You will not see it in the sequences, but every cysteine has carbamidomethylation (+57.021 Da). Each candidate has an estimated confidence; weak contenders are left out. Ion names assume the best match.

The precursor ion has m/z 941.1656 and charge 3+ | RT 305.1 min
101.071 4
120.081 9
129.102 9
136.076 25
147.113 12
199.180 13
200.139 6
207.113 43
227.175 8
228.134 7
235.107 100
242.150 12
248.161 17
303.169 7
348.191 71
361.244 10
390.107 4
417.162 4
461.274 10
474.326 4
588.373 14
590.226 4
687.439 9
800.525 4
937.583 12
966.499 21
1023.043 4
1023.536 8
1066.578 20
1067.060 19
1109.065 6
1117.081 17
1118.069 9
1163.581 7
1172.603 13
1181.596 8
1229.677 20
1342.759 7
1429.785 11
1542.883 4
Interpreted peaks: y_1 +K = 147.113; y_2 +T = 248.161; y_3 +L = 361.244; y_4 +L = 474.326; y_5 +N = 588.373; y_6 +V = 687.439; y_7 +L = 800.525; y_8 +H = 937.583; y_10 +YE = 1229.677; y_11 +L = 1342.759; y_12 +S = 1429.785; y_13 +L = 1542.883; y_16++ +NCD = 966.499; y_17++ +I = 1023.043; y_19++ +TS = 1117.081; b_2 +AY = 235.107; b_3 +L = 348.191; b_4 +L = 461.274; y_1-H2O = 129.102; y_20-NH3++ = 1172.603; a_2 = 207.113; LL-CO internal = 199.180; IN-CO internal = 200.139; LL internal = 227.175; IN internal = 228.134; LQ internal = 242.150; NCD internal = 390.107; Imm-Q = 101.071; Imm-Y = 136.076; y_17++ isotope = 1023.536
Likeliest peptide: AYLLQTSINCDLSLYEHLVNLLTK (0.99)
Mods: only the fixed ones
Formula: C127H205N31O39S
Calculated mass: 2820.4732 Da
Explained intensity: 84%
Bond coverage: 18 of 23
Organism: Homo sapiens
Residues whose order the peaks leave open: A1-Y2, T6-S7, N9-D11, Y15-E16

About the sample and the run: Organism(s): Homo sapiens. Protein digestion was performed with trypsin. Fragmentation method: HCD.